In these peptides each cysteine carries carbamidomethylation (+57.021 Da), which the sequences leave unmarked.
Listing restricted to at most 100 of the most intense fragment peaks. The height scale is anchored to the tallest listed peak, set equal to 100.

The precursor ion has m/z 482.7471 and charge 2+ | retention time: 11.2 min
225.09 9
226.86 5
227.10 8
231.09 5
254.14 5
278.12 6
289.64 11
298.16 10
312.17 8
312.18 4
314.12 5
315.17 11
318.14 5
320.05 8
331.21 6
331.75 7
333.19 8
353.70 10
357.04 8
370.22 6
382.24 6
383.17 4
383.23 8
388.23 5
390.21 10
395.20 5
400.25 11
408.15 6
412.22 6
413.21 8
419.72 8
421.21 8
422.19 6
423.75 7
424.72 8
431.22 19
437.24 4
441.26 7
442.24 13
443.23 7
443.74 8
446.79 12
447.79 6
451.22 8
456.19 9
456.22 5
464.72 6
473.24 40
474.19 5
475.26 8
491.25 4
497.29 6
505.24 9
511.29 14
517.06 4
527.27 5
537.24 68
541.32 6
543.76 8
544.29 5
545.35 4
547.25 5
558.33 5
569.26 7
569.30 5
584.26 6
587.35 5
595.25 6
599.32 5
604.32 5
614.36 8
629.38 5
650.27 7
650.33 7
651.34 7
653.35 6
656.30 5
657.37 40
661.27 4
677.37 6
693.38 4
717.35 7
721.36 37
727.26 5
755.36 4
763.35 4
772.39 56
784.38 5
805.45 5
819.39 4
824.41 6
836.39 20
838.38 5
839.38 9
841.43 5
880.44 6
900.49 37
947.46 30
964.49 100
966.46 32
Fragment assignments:
227.10,b2-NH3
315.17,b3
333.19,y3
390.21,y4
473.24,y5-CH4SO
511.29,b5-CH4SO
537.24,y5
650.33,y6
657.37,y7-CH4SO
721.36,y7
772.39,y8-CH4SO
836.39,y8
964.49,p
Leading candidate: KDAIM[Oxidation]GTGR
How sure: very strong
Lower-ranked matches: none in contention
Modified residues: oxidation on M5 | Elemental formula: C38H69N13O14S | Theoretical neutral mass: 963.4808 Da | Mass error: -1.2 ppm | From protein: NADP-dependent malic enzyme (CCNA_03663, A0A0H3CFK2) | Neutral mass: 963.480 Da | Order not fixed by the main ion series: T7-R9

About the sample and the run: Source species: Caulobacter vibrioides NA1000. Sample conditions: strain: NA1000; material: whole cells. The peptides result from digestion with trypsin. MS instrument: timsTOF Pro.